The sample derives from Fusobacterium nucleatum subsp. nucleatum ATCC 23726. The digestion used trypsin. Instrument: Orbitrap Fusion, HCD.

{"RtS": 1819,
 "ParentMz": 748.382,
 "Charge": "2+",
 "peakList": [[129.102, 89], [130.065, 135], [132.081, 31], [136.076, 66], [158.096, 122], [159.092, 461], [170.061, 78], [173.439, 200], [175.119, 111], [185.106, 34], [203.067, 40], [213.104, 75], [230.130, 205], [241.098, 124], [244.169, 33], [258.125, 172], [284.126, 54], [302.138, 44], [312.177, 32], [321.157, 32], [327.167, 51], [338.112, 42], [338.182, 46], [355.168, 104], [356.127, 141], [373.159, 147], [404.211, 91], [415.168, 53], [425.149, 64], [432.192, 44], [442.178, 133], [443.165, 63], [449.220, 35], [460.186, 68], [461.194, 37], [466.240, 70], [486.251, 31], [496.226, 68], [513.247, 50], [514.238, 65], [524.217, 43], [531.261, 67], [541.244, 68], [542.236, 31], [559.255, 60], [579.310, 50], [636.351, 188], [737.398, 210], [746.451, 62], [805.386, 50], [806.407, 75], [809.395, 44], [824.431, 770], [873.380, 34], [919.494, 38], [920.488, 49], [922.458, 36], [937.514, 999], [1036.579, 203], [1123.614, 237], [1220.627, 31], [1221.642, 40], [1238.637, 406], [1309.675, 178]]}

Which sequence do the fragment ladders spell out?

In neutral form, the 2+ precursor at m/z 748.382 has a mass of 1494.749 Da.

y series read C-terminus first; origin at water plus a proton (19.018):
y1 175.119: +156.101 = R
y2 338.182: +163.063 = Y
y3 466.240: +128.058 = Q
y5 636.351: +170.111 = a gap (could be A + V, or G + L/I, in either order)
y6 737.398: +101.047 = T
y7 824.431: +87.033 = S
y8 937.514: +113.083 = L/I
y9 1036.579: +99.065 = V
y10 1123.614: +87.035 = S
y11 1238.637: +115.023 = D
y12 1309.675: +71.038 = A
Taking the last y ion from MH+ leaves 186.08 = W

b ions read from the N-terminal end; the starting point is a proton (1.007):
b2 258.125: +257.118 = a gap (could be A + W, or E + K, or E + Q, in either order)
b4 460.186: +202.061 = a gap (could be A + M, or D + S, in either order)
b5 559.255: +99.069 = V

These steps get as far as WADSVLST<gap 170.111>QYR, leaving the gaps open. Any L could be I.

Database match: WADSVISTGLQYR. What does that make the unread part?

GL accounts for the 170.111 gap (calc. 170.106).
Total: 1494.747 Da calculated, 1494.749 Da from the precursor.

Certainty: very high
Ion assignments: 937.514 [y8]; 824.431 [y7]; 159.092 [imm(W)]; 1238.637 [y11]; 1123.614 [y10]; 737.398 [y6]; 230.130 [a2]; 1036.579 [y9]; 636.351 [y5]; 1309.675 [y12]; 258.125 [b2]; 442.178 [b4-H2O]; 175.119 [y1]; 404.211 [y7-NH3^2]; 806.407 [y7-H2O]; 466.240 [y3]; 460.186 [b4]; 541.244 [b5-H2O]; 531.261 [a5]; 136.076 [imm(Y)]; 559.255 [b5]; 284.126 [int. DSV-H2O]; 920.488 [y8-NH3]; 338.182 [y2]; 432.192 [a4]; 302.138 [int. DSV]; 203.067 [int. DS]; 919.494 [y8-H2O]; 449.220 [y3-NH3]; 321.157 [y2-NH3]; 1220.627 [y11-H2O]